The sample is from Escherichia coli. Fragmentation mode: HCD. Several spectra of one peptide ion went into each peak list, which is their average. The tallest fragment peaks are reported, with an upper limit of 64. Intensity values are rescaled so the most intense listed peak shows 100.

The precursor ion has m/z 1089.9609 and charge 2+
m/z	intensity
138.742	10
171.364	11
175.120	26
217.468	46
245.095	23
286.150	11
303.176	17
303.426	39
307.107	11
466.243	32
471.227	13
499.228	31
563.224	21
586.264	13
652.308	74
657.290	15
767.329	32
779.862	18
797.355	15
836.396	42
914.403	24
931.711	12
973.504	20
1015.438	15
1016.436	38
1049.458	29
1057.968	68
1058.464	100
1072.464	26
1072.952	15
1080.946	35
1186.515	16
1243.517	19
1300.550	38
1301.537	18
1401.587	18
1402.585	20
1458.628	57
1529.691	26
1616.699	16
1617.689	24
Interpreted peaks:
ion	m/z
parent-CH4SO^2+ M+1	1058.464
y5	652.308
parent-CH4SO^2+	1057.968
y14	1458.628
y21^2+	1016.436
y12	1300.550
parent-H2O^2+	1080.946
y3	466.243
y6	767.329
b6-CH4SO	499.228
y15	1529.691
y1	175.120
y16 M+1	1617.689
y7	914.403
b2	245.095
b6	563.224
y13 M+1	1402.585
y11	1243.517
y13	1401.587
y12 M+1	1301.537
y2	303.176
y16	1616.699
y10	1186.515
b8-CH4SO	657.290
y8	1015.438
b7-CH4SO	586.264
y2-NH3	286.150
Candidate: M[Oxidation]PGGGFSAGTGGGNTFDGEYQR
Confidence: 0.99
Next best: none
PTMs: oxidation on M1
Theoretical neutral mass: 2177.9072 Da
Explained intensity: 73%
Bonds covered: 16 of 21
Taxon: Escherichia coli